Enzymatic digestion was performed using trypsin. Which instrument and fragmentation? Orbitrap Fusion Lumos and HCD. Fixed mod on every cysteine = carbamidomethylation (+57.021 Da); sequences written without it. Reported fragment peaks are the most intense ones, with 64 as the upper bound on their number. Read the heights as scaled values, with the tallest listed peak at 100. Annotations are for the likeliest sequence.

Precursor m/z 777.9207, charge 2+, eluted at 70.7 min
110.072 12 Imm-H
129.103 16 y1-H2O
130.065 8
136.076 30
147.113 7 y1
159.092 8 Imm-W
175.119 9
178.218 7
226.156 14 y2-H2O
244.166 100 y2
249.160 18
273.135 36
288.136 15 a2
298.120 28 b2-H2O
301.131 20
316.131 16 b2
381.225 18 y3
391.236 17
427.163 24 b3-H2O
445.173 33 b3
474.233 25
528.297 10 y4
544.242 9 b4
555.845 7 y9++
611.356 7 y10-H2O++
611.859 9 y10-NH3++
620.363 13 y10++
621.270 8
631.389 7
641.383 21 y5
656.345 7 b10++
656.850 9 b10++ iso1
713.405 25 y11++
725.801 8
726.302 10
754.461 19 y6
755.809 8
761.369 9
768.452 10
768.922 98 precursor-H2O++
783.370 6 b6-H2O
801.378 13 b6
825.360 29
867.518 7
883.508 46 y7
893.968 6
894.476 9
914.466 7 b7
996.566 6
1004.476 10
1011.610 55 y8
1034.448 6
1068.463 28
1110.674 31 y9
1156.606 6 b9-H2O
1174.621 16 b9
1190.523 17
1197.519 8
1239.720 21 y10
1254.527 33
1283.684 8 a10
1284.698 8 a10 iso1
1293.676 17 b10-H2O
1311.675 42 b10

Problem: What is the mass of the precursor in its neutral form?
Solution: Result 1553.827 Da; calc: (m/z − 1.00728) × 2.

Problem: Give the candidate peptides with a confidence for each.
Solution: EWEVKEILFHPK 99%

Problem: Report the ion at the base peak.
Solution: The signal at m/z 244.166 corresponds to y2, namely the last 2 residues (PK), charge 1+.